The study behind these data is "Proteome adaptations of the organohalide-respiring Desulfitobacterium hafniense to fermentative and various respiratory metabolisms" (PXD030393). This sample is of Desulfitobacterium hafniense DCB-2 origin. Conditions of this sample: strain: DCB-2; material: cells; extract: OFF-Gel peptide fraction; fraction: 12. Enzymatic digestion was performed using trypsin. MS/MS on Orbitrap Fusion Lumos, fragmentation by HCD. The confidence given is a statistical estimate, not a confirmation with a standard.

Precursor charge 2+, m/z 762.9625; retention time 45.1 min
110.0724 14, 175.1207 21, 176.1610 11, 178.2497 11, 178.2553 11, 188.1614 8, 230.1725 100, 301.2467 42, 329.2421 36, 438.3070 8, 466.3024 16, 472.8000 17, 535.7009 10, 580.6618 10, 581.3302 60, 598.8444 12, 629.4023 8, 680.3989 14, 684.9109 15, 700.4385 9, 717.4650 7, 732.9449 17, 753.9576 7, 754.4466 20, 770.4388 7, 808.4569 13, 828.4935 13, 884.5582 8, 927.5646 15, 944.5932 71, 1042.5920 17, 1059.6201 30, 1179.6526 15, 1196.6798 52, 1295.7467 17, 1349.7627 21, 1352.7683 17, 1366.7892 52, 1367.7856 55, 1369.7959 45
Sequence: (tmt)-VHDVQANK(tmt)R
ID confidence: firm
Next best: none
Elemental formula: C60[13C]8H115N19[15N]2O18; Monoisotopic mass: 1523.8938 Da; Precursor mass error: +10.9 ppm; Intensity explained: 66%; Backbone bonds with an ion: 6 of 8; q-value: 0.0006; Source protein: Dihydropteroate synthase (Dhaf_0151, B8FZD6); Stretches of unproven order: A6-K8
Identified fragments: {"230.1725": "tag ion", "944.5932": "y6", "581.3302": "b3", "1196.6798": "y8", "301.2467": "a1", "329.2421": "b1", "1059.6201": "y7", "175.1207": "y1", "754.4466": "precursor-NH3++", "1042.5920": "y7-NH3", "472.8000": "y6++", "466.3024": "b2", "1179.6526": "y8-NH3", "927.5646": "y6-NH3", "110.0724": "immonium H", "680.3989": "b4", "828.4935": "y5-NH3", "808.4569": "b5", "598.8444": "y8++", "700.4385": "y4-NH3", "629.4023": "y3-NH3", "438.3070": "a2", "753.9576": "precursor-H2O++", "717.4650": "y4"}